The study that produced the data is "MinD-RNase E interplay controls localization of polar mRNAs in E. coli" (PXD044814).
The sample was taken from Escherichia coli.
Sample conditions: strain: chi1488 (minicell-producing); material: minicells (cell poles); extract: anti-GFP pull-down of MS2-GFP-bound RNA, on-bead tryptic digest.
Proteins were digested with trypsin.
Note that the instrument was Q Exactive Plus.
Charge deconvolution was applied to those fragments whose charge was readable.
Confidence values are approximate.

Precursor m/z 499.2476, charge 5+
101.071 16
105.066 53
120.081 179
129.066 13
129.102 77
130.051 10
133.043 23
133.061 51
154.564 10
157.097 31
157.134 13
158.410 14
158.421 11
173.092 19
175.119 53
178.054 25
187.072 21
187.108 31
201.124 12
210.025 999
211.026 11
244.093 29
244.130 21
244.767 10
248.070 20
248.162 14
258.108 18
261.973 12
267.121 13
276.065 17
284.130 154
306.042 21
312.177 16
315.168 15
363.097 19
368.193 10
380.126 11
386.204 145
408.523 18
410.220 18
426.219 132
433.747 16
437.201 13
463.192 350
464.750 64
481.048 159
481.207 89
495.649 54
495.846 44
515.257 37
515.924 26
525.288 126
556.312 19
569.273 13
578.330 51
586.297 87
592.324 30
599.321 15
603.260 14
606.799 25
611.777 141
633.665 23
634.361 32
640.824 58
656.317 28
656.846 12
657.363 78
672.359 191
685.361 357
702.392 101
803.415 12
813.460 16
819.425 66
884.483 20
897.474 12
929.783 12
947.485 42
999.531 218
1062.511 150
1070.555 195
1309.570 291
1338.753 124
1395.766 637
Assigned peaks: 175.119: y1, 312.177: y2, 426.219: y3, 525.288: y4, 672.359: y5, 819.425: y6, 410.220: y6 2+, 947.485: y7, 1062.511: y8, 611.777: y9 2+, 1309.570: y10, 437.201: y10 3+, 515.257: b5, 586.297: b6, 685.361: b7, 813.460: b8, 464.750: b9 2+, 999.531: b10, 1070.555: b11, 592.324: b12 2+, 515.924: b15 3+, 603.260: y9-NH3 2+, 569.273: b6-NH3, 495.649: precursor-H2O 5+, 495.846: precursor-NH3 5+, 187.072: internal DA, 201.124: internal LS, 244.093: internal DQ, 244.130: internal KD, 248.070: internal SC(cam), 258.108: internal DAA, 276.065: internal C(cam)D, 315.168: internal KDA, 363.097: internal SC(cam)D, 386.204: internal KDAA, 101.071: immonium Q, 120.081: immonium F, 133.043: immonium C(cam)
What it could be:
- RAASEAVKDAALSC(cam)DQFFVNHR: 99%
PTMs: carbamidomethylation on C14
Formula: C106H166N34O34S
Source protein: Small ribosomal subunit protein uS2 (rpsB, P0A7V2)
Organism: Escherichia coli
Measured neutral mass: 2491.202 Da
Order taken from the database: R1-E5